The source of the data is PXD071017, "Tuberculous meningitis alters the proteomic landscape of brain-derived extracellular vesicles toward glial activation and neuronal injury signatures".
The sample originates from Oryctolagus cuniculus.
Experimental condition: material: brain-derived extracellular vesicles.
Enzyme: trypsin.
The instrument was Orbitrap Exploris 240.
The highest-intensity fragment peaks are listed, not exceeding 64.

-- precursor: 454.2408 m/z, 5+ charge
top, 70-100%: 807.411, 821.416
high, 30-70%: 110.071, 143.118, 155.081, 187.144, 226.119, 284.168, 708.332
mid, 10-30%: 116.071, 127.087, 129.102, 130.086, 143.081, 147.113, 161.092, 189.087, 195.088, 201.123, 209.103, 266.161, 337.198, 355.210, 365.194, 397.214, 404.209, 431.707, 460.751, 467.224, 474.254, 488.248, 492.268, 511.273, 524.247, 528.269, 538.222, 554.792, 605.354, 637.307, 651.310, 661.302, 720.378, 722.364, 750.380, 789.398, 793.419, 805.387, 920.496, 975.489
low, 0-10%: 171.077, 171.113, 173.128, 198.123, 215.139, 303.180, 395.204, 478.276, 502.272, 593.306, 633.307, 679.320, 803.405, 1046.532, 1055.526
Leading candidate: AVGHLDDLPGALSTLSDLHAHK, high, 99%
Elemental formula: C99H159N29O32
Explained intensity: 81%
Cleavages seen: 18 of 21
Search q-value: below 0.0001
Neutral mass: 2266.168 Da
Order taken from the database: A1-V2, G3-H4, P9-G10
Peak assignments:
147.11  y1
284.17  y2
355.21  y3
492.27  y4
605.35  y5
303.18  y5²⁺
720.38  y6
807.41  y7
404.21  y7²⁺
920.50  y8
460.75  y8²⁺
511.27  y9²⁺
554.79  y10²⁺
171.11  b2
365.19  b4
478.28  b5
593.31  b6
708.33  b7
821.42  b8
975.49  b10
488.25  b10²⁺
1046.53  b11
129.10  y1-H2O
130.09  y1-NH3
266.16  y2-H2O
337.20  y3-H2O
474.25  y4-H2O
789.40  y7-H2O
395.20  y7-H2O²⁺
502.27  y9-H2O²⁺
803.41  b8-H2O
143.12  a2
793.42  a8
127.09  int PG-CO
155.08  int PG
161.09  int ST-CO
171.08  int ST-H2O
173.13  int LS-CO
187.14  int TL-CO
189.09  int ST
195.09  int GH
201.12  int LS
209.10  int HA
215.14  int TL
226.12  int PGA
110.07  imm. H